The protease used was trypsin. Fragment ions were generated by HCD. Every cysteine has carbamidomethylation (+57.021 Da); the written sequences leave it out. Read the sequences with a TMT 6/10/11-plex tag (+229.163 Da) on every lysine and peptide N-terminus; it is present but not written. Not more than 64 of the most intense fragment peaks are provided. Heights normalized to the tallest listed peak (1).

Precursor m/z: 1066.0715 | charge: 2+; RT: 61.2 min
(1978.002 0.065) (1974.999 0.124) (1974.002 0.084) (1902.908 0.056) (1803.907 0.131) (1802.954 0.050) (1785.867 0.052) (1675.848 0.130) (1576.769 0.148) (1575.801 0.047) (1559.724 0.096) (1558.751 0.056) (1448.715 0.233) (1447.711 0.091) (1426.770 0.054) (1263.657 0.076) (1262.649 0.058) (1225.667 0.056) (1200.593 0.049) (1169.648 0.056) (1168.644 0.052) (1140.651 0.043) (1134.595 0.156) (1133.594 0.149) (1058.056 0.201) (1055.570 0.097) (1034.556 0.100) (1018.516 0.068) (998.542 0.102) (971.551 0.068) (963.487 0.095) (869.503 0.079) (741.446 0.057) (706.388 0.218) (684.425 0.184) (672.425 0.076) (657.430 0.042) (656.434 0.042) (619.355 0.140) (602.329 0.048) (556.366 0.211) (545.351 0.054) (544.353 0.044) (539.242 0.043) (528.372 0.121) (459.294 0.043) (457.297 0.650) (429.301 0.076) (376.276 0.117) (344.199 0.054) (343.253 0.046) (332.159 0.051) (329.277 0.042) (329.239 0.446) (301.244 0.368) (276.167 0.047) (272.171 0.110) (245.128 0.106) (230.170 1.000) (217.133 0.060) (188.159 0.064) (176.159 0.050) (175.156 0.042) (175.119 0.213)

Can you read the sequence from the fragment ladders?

The neutral mass of the precursor (m/z 1066.0715, 2+) is 2130.128 Da.

y ladder, read from the C-terminal end, beginning with water plus a proton (19.018):
y1 175.119: +156.101 = R
y2 276.167: +101.048 = T
y? 619.355: +343.188 = unidentified residues
y? 706.388: +87.033 = S
y? 963.487: +257.099 = a gap that could be A + W, or C(+57.02) + P, or E + Q
y? 1133.594: +170.107 = a gap that could be A + V, or G + L/I
y? 1262.649: +129.055 = E
y? 1447.711: +185.062 = a gap that could be A + N, or G + Q
From the final y ion to the full peptide (MH+): 683.42 = unidentified residues

b ions read from the N-terminal end; the starting point is a proton (1.007):
b1 329.239: +328.232 = V with the terminal +229.16
b2 457.297: +128.058 = Q
b3 556.366: +99.069 = V
b4 684.425: +128.059 = Q
b5 741.446: +57.021 = G
b6 869.503: +128.057 = Q
b7 998.542: +129.039 = E
b8 1055.570: +57.028 = G
b9 1168.644: +113.074 = L/I
b10 1225.667: +57.023 = G

Across the two ladders, b 1225.667 to the complement of y 706.388: 200.09 = a gap that could be A + E

These steps get as far as VQVQGQEGLG<gap 200.09>S<gap 343.188>TR, leaving the gaps open. L = Leu or Ile.

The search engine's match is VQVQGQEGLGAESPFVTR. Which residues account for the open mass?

- AE: calculated 200.080, observed 200.09
- PFV: calculated 343.190, observed 343.188
Its calculated mass is 2130.127 Da, and the precursor gives 2130.128.

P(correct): 0.99
Identified fragments: {"175.12": "y1", "217.13": "int PF-28", "230.17": "tag ion", "245.13": "int PF", "276.17": "y2", "301.24": "a1", "329.24": "b1", "332.16": "int SPF", "344.20": "int PFV", "429.30": "a2", "457.30": "b2", "528.37": "a3", "556.37": "b3", "602.33": "y5-17", "619.36": "y5", "684.43": "b4", "706.39": "y6", "741.45": "b5", "869.50": "b6", "963.49": "y9", "998.54": "b7", "1055.57": "b8", "1133.59": "y11", "1134.60": "y11 iso1", "1140.65": "a9", "1168.64": "b9", "1169.65": "b9 iso1", "1225.67": "b10", "1262.65": "y12", "1263.66": "y12 iso1", "1447.71": "y14", "1558.75": "y15-17", "1785.87": "y17-17"}